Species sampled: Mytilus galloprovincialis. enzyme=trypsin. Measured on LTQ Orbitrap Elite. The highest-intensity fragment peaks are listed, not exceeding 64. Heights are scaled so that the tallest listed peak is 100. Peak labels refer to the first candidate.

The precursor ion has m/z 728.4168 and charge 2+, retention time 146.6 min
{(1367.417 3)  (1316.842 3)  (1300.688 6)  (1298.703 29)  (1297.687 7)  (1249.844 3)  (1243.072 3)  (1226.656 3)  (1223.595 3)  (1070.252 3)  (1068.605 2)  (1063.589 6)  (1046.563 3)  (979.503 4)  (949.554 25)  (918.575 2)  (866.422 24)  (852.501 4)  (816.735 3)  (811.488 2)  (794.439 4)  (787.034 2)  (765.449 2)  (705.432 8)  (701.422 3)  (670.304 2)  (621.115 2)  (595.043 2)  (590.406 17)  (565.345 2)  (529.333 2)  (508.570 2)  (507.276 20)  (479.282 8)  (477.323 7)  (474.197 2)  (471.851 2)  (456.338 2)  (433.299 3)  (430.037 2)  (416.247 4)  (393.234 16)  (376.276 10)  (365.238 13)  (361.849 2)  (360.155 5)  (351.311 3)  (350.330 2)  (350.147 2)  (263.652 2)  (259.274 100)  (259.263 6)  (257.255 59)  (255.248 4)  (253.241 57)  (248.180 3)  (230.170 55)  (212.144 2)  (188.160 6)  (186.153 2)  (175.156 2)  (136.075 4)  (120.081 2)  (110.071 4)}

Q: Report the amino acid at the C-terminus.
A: Residue: lysine (K).

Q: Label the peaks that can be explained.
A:
376.276: y(1)+
477.323: y(2)+
590.406: y(3)+
705.432: y(4)+
852.501: y(5)+
949.554: y(6)+
1063.589: y(7)+
393.234: b(1)+
507.276: b(2)+
866.422: b(5)+
979.503: b(6)+
1046.563: y(7)-NH3+
365.238: a(1)+
479.282: a(2)+
360.155: PFD internal
474.197: NPFD internal
120.081: Imm-F
136.075: Imm-Y
230.170: whole tag

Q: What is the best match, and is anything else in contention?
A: [+229.1629]-YNPFDLTK[+229.1629] (0.99)

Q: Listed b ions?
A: b1, b2, b5 and b6.

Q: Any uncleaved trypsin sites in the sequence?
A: No site was missed.

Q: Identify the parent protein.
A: Catalase (MGAL_10B010952, A0A8B6BJ32), residues 290 to 297 (other genes whose proteins hold it: 1).